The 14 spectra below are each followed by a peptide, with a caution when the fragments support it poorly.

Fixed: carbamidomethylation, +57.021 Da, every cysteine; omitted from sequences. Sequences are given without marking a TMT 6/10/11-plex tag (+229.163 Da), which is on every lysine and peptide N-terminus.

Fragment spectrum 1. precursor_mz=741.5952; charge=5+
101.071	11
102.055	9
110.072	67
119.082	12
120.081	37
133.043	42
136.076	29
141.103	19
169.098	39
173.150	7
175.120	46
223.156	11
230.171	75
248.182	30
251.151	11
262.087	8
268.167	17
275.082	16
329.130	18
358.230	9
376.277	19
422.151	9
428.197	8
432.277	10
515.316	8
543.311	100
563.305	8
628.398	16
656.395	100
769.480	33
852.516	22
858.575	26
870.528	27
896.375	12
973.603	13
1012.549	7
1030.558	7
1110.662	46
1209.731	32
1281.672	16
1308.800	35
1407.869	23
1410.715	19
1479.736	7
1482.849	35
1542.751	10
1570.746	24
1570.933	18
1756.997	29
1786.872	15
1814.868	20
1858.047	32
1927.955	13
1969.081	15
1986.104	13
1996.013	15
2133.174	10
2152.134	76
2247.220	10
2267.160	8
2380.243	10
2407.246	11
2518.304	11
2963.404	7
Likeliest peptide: QGQIITCPAVCNFQTGEYVVVHDNKVLR - firm
Explained intensity: 73% | Observed mass: 3702.940 Da | Order taken from the database: G2-Q3, P8-V10, G16-E17, N24-L27
Annotated peaks:
101.071	11	immonium Q
102.055	9	immonium E
110.072	67	immonium H
119.082	12	n/a
120.081	37	immonium F
133.043	42	immonium C(cam)
136.076	29	immonium Y
141.103	19	internal PA-CO
169.098	39	internal PA
173.150	7	n/a
175.120	46	y1+
223.156	11	n/a
230.171	75	intact tag
248.182	30	n/a
251.151	11	n/a
262.087	8	internal TC
268.167	17	internal PAV
275.082	16	internal CN
329.130	18	internal CPA
358.230	9	b1+
376.277	19	n/a
422.151	9	internal CNF
428.197	8	internal CPAV
432.277	10	n/a
515.316	8	a3+
543.311	100	b3+
563.305	8	n/a
628.398	16	a4+
656.395	100	b4+
769.480	33	b5+
852.516	22	b6-H2O+
858.575	26	y5+
870.528	27	b6+
896.375	12	n/a
973.603	13	y6+
1012.549	7	b7-H2O+
1030.558	7	b7+
1110.662	46	y7+
1209.731	32	y8+
1281.672	16	n/a
1308.800	35	y9+
1407.869	23	y10+
1410.715	19	n/a
1479.736	7	n/a
1482.849	35	n/a
1542.751	10	n/a
1570.746	24	n/a
1570.933	18	y11+
1756.997	29	y13+
1786.872	15	n/a
1814.868	20	n/a
1858.047	32	y14+
1927.955	13	n/a
1969.081	15	y15-NH3+
1986.104	13	y15+
1996.013	15	n/a
2133.174	10	y16+
2152.134	76	n/a
2247.220	10	y17+
2267.160	8	n/a
2380.243	10	n/a
2407.246	11	y18+
2518.304	11	n/a
2963.404	7	n/a

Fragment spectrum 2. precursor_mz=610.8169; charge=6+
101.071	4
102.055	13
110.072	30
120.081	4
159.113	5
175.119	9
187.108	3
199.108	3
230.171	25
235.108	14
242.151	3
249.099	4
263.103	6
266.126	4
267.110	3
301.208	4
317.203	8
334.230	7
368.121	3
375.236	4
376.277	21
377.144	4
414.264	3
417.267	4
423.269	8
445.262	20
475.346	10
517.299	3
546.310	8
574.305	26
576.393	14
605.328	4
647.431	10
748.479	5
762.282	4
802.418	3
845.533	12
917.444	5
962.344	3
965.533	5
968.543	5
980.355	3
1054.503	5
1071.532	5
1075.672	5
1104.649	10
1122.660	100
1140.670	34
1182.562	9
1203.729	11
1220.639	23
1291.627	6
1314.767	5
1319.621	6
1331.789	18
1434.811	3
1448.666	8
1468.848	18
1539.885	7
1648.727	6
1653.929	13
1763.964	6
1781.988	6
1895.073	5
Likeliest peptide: SQEIDDHQHEMSVLQNAHQQKLTEISR - firm
Explained intensity: 46% | Observed mass: 3658.858 Da | Order taken from the database: I4-D5, M11-V13, K21-L22, T23-E24, I25-S26
Annotated peaks:
101.071	4	immonium Q
102.055	13	immonium E
110.072	30	immonium H
120.081	4	n/a
159.113	5	n/a
175.119	9	y1+
187.108	3	n/a
199.108	3	n/a
230.171	25	intact tag
235.108	14	n/a
242.151	3	n/a
249.099	4	n/a
263.103	6	n/a
266.126	4	n/a
267.110	3	n/a
301.208	4	n/a
317.203	8	b1+
334.230	7	n/a
368.121	3	internal DDH
375.236	4	y3+
376.277	21	n/a
377.144	4	n/a
414.264	3	n/a
417.267	4	a2+
423.269	8	n/a
445.262	20	b2+
475.346	10	n/a
517.299	3	n/a
546.310	8	a3+
574.305	26	b3+
576.393	14	n/a
605.328	4	y5+
647.431	10	n/a
748.479	5	n/a
762.282	4	n/a
802.418	3	b5+
845.533	12	n/a
917.444	5	b6+
962.344	3	n/a
965.533	5	n/a
968.543	5	n/a
980.355	3	n/a
1054.503	5	b7+
1071.532	5	n/a
1075.672	5	y7+
1104.649	10	n/a
1122.660	100	n/a
1140.670	34	n/a
1182.562	9	b8+
1203.729	11	y8+
1220.639	23	n/a
1291.627	6	a9+
1314.767	5	y9-NH3+
1319.621	6	b9+
1331.789	18	y9+
1434.811	3	n/a
1448.666	8	b10+
1468.848	18	y10+
1539.885	7	y11+
1648.727	6	b12-H2O+
1653.929	13	y12+
1763.964	6	y13-H2O+
1781.988	6	y13+
1895.073	5	y14+

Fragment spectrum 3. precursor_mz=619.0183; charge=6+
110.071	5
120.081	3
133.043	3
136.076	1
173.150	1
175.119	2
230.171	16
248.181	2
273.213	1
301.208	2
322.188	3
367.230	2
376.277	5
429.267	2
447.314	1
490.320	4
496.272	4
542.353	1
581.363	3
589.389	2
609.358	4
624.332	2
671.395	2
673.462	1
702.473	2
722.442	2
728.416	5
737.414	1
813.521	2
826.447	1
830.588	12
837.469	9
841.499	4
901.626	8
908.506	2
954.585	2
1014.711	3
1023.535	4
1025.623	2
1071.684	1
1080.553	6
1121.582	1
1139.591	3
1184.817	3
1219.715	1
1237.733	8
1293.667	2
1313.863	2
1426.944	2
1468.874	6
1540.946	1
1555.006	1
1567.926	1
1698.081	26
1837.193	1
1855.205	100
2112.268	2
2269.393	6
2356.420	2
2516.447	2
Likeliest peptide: HEILDADGICSPGEKVENKQVLVNK - firm
Explained intensity: 27% | Observed mass: 3708.066 Da | Order taken from the database: P12-V21
Annotated peaks:
110.071	5	immonium H
120.081	3	n/a
133.043	3	immonium C(cam)
136.076	1	n/a
173.150	1	n/a
175.119	2	n/a
230.171	16	intact tag
248.181	2	n/a
273.213	1	n/a
301.208	2	n/a
322.188	3	n/a
367.230	2	b1+
376.277	5	y1+
429.267	2	n/a
447.314	1	n/a
490.320	4	y2+
496.272	4	b2+
542.353	1	n/a
581.363	3	a3+
589.389	2	y3+
609.358	4	b3+
624.332	2	n/a
671.395	2	n/a
673.462	1	n/a
702.473	2	y4+
722.442	2	b4+
728.416	5	n/a
737.414	1	n/a
813.521	2	n/a
826.447	1	n/a
830.588	12	n/a
837.469	9	b5+
841.499	4	n/a
901.626	8	n/a
908.506	2	b6+
954.585	2	n/a
1014.711	3	n/a
1023.535	4	b7+
1025.623	2	n/a
1071.684	1	n/a
1080.553	6	b8+
1121.582	1	n/a
1139.591	3	n/a
1184.817	3	n/a
1219.715	1	n/a
1237.733	8	n/a
1293.667	2	n/a
1313.863	2	n/a
1426.944	2	n/a
1468.874	6	n/a
1540.946	1	n/a
1555.006	1	n/a
1567.926	1	n/a
1698.081	26	n/a
1837.193	1	n/a
1855.205	100	n/a
2112.268	2	n/a
2269.393	6	y14+
2356.420	2	y15+
2516.447	2	y16+

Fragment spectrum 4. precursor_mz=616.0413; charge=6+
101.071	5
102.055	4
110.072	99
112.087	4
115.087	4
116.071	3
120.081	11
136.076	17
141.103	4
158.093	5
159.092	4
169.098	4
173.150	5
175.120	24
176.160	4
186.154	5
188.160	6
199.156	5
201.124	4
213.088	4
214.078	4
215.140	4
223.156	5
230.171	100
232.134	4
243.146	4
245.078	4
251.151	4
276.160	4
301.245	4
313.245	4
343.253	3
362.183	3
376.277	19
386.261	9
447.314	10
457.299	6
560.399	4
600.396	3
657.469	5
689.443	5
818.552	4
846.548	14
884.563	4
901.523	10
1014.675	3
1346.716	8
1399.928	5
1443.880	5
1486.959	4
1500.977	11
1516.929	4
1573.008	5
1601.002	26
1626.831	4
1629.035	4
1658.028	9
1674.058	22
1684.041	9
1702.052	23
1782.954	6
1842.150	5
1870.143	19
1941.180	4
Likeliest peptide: AKTSPVKSNTPAAHLEIKPDELAK - firm
Explained intensity: 62% | Observed mass: 3690.204 Da | Order taken from the database: A1-S4, P5-K7, P11-A12, H14-K18, P19-D20
Annotated peaks:
101.071	5	n/a
102.055	4	immonium E
110.072	99	immonium H
112.087	4	n/a
115.087	4	n/a
116.071	3	n/a
120.081	11	n/a
136.076	17	n/a
141.103	4	n/a
158.093	5	n/a
159.092	4	n/a
169.098	4	n/a
173.150	5	n/a
175.120	24	n/a
176.160	4	n/a
186.154	5	n/a
188.160	6	n/a
199.156	5	n/a
201.124	4	n/a
213.088	4	n/a
214.078	4	n/a
215.140	4	n/a
223.156	5	n/a
230.171	100	intact tag
232.134	4	n/a
243.146	4	n/a
245.078	4	n/a
251.151	4	n/a
276.160	4	n/a
301.245	4	n/a
313.245	4	n/a
343.253	3	n/a
362.183	3	n/a
376.277	19	y1+
386.261	9	n/a
447.314	10	y2+
457.299	6	n/a
560.399	4	y3+
600.396	3	internal EIK
657.469	5	n/a
689.443	5	y4+
818.552	4	a4+
846.548	14	b4+
884.563	4	n/a
901.523	10	y6+
1014.675	3	n/a
1346.716	8	n/a
1399.928	5	b7+
1443.880	5	n/a
1486.959	4	b8+
1500.977	11	n/a
1516.929	4	n/a
1573.008	5	a9+
1601.002	26	b9+
1626.831	4	n/a
1629.035	4	n/a
1658.028	9	n/a
1674.058	22	a10+
1684.041	9	b10-H2O+
1702.052	23	b10+
1782.954	6	n/a
1842.150	5	a12+
1870.143	19	b12+
1941.180	4	b13+

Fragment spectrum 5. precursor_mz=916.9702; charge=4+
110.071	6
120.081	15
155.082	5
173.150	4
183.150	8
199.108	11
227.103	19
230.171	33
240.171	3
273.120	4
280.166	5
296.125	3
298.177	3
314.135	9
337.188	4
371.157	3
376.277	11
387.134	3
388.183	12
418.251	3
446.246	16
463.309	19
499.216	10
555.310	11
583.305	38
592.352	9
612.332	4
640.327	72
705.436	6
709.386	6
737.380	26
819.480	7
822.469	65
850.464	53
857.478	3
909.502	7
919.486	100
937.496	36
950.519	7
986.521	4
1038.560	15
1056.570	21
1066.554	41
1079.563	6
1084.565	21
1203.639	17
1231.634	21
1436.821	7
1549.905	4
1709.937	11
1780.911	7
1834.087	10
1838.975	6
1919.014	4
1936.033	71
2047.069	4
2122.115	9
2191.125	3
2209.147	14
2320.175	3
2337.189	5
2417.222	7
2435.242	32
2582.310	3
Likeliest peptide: SEHGPISFFPESGQPECLKEMNLESK - firm
Explained intensity: 88% | Observed mass: 3663.852 Da | Order taken from the database: S1-E2, E11-Q14
Annotated peaks:
110.071	6	immonium H
120.081	15	immonium F
155.082	5	internal GP
173.150	4	n/a
183.150	8	n/a
199.108	11	internal PE-CO
227.103	19	internal PE
230.171	33	intact tag
240.171	3	n/a
273.120	4	internal SGQ
280.166	5	internal PIS-H2O
296.125	3	internal PES-H2O
298.177	3	internal PIS
314.135	9	internal PES
337.188	4	n/a
371.157	3	internal PESG
376.277	11	y1+
387.134	3	internal PEC
388.183	12	n/a
418.251	3	a2+
446.246	16	b2+
463.309	19	y2+
499.216	10	internal PESGQ
555.310	11	a3+
583.305	38	b3+
592.352	9	y3+
612.332	4	a4+
640.327	72	b4+
705.436	6	y4+
709.386	6	a5+
737.380	26	b5+
819.480	7	y5+
822.469	65	a6+
850.464	53	b6+
857.478	3	internal PECLK
909.502	7	a7+
919.486	100	b7-H2O+
937.496	36	b7+
950.519	7	y6+
986.521	4	internal PECLKE
1038.560	15	n/a
1056.570	21	a8+
1066.554	41	b8-H2O+
1079.563	6	y7+
1084.565	21	b8+
1203.639	17	a9+
1231.634	21	b9+
1436.821	7	y8+
1549.905	4	y9+
1709.937	11	y10+
1780.911	7	n/a
1834.087	10	n/a
1838.975	6	y11+
1919.014	4	y12-NH3+
1936.033	71	y12+
2047.069	4	y13-NH3+
2122.115	9	n/a
2191.125	3	y15-NH3+
2209.147	14	n/a
2320.175	3	y16-NH3+
2337.189	5	y16+
2417.222	7	y17-NH3+
2435.242	32	n/a
2582.310	3	n/a

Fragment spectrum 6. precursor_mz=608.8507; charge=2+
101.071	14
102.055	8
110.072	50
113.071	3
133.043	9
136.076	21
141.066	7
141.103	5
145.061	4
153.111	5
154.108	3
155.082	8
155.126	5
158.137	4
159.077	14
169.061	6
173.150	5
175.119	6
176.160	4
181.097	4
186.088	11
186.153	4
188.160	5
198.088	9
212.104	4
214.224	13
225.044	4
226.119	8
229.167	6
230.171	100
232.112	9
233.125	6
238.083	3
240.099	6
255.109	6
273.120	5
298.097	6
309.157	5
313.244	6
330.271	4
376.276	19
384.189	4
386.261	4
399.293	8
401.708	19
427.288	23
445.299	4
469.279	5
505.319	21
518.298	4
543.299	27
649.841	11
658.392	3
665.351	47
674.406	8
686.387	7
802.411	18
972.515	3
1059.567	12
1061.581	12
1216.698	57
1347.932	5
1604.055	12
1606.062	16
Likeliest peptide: unknown
Observed mass: 1215.687 Da

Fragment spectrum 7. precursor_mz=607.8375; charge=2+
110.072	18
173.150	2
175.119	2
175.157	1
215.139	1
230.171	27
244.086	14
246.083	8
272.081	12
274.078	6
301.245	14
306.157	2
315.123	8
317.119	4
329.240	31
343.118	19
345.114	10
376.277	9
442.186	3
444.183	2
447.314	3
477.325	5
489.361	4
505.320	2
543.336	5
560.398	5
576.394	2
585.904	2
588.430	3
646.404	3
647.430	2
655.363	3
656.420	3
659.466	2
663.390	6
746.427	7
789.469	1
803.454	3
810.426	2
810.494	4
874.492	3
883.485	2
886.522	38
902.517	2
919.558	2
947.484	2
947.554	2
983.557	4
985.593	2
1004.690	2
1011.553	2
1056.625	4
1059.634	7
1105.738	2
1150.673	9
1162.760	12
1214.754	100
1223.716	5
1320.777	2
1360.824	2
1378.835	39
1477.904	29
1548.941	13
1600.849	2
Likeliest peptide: not identified
Observed mass: 1213.660 Da

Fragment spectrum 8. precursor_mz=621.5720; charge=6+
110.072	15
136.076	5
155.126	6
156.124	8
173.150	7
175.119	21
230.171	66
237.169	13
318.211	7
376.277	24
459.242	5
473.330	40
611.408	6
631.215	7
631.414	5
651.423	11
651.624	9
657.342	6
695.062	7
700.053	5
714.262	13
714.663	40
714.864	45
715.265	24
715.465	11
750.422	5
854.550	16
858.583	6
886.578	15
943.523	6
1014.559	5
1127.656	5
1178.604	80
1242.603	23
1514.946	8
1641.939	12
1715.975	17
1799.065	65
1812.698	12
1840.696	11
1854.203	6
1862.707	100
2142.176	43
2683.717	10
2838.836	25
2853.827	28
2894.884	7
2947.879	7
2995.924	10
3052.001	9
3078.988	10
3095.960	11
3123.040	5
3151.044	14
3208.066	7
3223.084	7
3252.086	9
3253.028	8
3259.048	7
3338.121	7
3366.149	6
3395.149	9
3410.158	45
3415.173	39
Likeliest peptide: no confident match
Observed mass: 3723.388 Da

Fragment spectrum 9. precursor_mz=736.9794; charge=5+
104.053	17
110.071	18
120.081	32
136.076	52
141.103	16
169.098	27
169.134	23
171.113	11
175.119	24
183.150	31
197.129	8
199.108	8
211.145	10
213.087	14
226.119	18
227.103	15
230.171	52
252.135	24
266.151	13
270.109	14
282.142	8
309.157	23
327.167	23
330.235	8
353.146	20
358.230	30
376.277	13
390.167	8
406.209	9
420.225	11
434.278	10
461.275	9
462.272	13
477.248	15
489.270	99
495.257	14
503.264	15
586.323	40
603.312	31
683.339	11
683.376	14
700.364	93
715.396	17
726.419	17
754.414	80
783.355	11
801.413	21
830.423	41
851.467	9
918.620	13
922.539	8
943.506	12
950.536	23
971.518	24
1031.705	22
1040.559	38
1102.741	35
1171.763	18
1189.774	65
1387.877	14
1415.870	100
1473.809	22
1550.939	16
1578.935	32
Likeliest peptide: GAMPPAPVPAGTPAPPGPATMMPDGTLGLTPPTTER - good
Explained intensity: 47% | Observed mass: 3679.861 Da | Order taken from the database: G1-A2, P9-L27, G28-L29, P32-E35
Annotated peaks:
104.053	17	immonium M
110.071	18	n/a
120.081	32	n/a
136.076	52	n/a
141.103	16	n/a
169.098	27	n/a
169.134	23	n/a
171.113	11	n/a
175.119	24	y1+
183.150	31	n/a
197.129	8	n/a
199.108	8	n/a
211.145	10	n/a
213.087	14	n/a
226.119	18	internal PAG
227.103	15	n/a
230.171	52	intact tag
252.135	24	internal PPG
266.151	13	internal PPA
270.109	14	internal PDG
282.142	8	n/a
309.157	23	n/a
327.167	23	internal PAGT
330.235	8	a2+
353.146	20	n/a
358.230	30	b2+
376.277	13	n/a
390.167	8	n/a
406.209	9	n/a
420.225	11	internal PAPPG
434.278	10	n/a
461.275	9	a3+
462.272	13	internal PPAPV
477.248	15	n/a
489.270	99	b3+
495.257	14	internal PAGTPA
503.264	15	n/a
586.323	40	b4+
603.312	31	y5+
683.339	11	y6-NH3+
683.376	14	b5+
700.364	93	y6+
715.396	17	n/a
726.419	17	a6+
754.414	80	b6+
783.355	11	n/a
801.413	21	y7+
830.423	41	n/a
851.467	9	b7+
918.620	13	n/a
922.539	8	a8+
943.506	12	n/a
950.536	23	b8+
971.518	24	y9+
1031.705	22	n/a
1040.559	38	n/a
1102.741	35	n/a
1171.763	18	n/a
1189.774	65	n/a
1387.877	14	n/a
1415.870	100	n/a
1473.809	22	n/a
1550.939	16	n/a
1578.935	32	n/a

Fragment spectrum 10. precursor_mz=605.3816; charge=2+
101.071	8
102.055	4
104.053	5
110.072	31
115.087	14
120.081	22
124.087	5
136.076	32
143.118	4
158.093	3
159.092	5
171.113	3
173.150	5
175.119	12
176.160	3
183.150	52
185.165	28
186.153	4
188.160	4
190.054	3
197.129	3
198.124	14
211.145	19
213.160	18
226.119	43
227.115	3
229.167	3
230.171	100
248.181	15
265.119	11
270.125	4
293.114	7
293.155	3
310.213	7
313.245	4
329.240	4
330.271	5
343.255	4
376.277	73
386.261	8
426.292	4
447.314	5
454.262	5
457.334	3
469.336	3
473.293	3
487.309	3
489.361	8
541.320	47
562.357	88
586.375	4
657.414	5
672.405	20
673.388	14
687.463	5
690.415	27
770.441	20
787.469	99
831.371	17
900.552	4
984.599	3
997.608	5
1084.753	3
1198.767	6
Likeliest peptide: no confident match
Observed mass: 1208.749 Da

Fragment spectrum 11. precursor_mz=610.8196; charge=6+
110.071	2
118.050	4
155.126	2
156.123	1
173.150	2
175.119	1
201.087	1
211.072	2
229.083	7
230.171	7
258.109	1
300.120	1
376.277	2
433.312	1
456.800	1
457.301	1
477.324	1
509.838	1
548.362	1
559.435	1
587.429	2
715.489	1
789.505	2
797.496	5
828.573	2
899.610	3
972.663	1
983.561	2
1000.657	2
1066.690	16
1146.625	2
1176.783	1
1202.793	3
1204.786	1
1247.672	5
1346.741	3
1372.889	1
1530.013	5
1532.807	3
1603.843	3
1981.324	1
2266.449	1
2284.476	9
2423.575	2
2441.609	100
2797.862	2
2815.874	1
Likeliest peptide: unidentified
Observed mass: 3658.874 Da

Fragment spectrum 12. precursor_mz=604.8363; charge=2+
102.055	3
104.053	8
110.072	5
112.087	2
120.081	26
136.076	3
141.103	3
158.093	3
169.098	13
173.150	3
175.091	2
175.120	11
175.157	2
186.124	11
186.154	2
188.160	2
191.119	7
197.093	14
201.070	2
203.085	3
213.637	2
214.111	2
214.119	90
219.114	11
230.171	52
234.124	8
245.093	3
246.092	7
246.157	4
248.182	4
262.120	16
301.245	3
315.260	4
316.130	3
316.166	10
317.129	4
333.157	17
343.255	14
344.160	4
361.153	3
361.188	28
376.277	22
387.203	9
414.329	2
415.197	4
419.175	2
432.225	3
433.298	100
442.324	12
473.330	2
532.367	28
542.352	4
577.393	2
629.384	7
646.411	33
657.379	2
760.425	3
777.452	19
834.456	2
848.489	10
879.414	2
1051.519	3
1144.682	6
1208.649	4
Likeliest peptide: no reliable match
Observed mass: 1207.658 Da

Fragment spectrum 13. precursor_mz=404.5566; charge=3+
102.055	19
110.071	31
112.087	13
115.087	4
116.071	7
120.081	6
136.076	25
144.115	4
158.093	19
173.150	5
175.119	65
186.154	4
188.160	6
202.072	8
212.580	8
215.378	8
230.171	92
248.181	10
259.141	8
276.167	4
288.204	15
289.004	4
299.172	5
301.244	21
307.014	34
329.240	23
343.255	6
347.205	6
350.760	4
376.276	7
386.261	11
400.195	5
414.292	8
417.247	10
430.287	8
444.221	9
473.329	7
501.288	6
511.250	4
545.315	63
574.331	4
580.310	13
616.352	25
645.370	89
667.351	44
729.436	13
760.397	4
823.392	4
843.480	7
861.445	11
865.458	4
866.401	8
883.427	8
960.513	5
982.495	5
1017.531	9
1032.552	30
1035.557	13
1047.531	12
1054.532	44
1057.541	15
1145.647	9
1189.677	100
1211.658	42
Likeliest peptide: none found
Observed mass: 1210.648 Da

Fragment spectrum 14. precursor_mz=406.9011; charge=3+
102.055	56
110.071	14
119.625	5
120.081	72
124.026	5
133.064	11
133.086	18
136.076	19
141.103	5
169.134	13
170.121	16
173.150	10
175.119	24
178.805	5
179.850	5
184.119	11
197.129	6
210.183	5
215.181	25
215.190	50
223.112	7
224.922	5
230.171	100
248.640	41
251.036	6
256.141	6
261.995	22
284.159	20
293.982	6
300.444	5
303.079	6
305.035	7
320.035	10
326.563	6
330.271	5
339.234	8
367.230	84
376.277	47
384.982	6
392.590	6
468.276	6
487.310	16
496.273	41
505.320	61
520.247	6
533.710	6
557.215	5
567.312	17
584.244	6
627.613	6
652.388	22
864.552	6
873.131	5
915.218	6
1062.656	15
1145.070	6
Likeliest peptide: unknown
Observed mass: 1217.681 Da

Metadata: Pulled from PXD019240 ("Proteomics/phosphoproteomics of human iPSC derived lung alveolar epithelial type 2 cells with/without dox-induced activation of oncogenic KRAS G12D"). The sample analysed here came from Homo sapiens. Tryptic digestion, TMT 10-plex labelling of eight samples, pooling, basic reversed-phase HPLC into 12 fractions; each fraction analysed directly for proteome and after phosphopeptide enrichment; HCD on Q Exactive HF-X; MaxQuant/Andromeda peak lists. Digested with trypsin. Spectra from Q Exactive HF-X. These are deconvoluted peaks, so an ion of higher charge, the precursor included, can appear at its 1+ m/z.